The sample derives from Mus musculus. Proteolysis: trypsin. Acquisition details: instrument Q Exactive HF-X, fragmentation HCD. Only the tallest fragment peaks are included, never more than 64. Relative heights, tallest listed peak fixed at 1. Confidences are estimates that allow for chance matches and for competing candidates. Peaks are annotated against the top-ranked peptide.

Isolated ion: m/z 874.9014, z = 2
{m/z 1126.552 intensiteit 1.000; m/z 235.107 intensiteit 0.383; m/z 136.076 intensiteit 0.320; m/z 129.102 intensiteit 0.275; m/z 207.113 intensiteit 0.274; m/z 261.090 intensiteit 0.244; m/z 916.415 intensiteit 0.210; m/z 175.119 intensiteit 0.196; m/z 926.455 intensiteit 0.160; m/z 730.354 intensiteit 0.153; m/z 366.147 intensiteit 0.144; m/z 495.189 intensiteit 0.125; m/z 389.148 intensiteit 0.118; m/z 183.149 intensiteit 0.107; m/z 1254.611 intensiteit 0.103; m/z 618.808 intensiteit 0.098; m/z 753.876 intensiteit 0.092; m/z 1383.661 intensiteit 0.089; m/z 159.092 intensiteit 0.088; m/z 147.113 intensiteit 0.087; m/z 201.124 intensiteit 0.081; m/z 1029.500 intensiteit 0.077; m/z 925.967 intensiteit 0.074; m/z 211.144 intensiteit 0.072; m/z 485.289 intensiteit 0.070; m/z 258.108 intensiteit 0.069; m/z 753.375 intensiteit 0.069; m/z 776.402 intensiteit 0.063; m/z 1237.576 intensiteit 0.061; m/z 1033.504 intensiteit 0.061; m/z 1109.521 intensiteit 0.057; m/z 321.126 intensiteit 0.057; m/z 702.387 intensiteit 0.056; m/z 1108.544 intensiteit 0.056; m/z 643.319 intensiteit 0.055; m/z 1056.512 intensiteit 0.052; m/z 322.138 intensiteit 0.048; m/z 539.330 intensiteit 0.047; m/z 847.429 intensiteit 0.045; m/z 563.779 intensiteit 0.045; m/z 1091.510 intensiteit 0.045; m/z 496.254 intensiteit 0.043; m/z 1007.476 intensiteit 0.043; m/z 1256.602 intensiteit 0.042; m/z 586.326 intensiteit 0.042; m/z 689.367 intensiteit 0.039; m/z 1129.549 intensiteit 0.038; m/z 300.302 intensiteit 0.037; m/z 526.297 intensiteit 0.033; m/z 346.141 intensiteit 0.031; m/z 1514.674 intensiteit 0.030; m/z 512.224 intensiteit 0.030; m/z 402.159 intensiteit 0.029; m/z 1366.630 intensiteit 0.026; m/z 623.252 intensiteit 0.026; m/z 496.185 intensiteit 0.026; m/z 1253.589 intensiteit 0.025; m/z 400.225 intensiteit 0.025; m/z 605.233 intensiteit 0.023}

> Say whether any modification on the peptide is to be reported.
None to report.

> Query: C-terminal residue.
R = arginine.

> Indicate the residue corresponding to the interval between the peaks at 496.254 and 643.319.
Gap of 147.065 observed, consistent with residue mass 147.068 for phenylalanine (F).

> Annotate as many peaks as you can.
175.119 = y1 | 496.254 = y4 | 643.319 = y5 | 730.354 = y6 | 916.415 = y8 | 1029.500 = y9 | 1126.552 = y10 | 563.779 = y10(2+) | 1254.611 = y11 | 1383.661 = y12 | 1514.674 = y13 | 235.107 = b2 | 366.147 = b3 | 495.189 = b4 | 623.252 = b5 | 1108.544 = y10-H2O | 1109.521 = y10-NH3 | 1237.576 = y11-NH3 | 618.808 = y11-H2O(2+) | 1366.630 = y12-NH3 | 605.233 = b5-H2O | 207.113 = a2 | 183.149 = internal PL-CO | 211.144 = internal PL | 258.108 = internal EQ | 261.090 = internal ME | 322.138 = internal SFS | 389.148 = internal MEQ

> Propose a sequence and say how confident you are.
#1 SFMEQPLGESFSSFR (99%)

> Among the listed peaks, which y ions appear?
y1, y4, y5, y6, y8, y9, y10, y11, y12 and y13.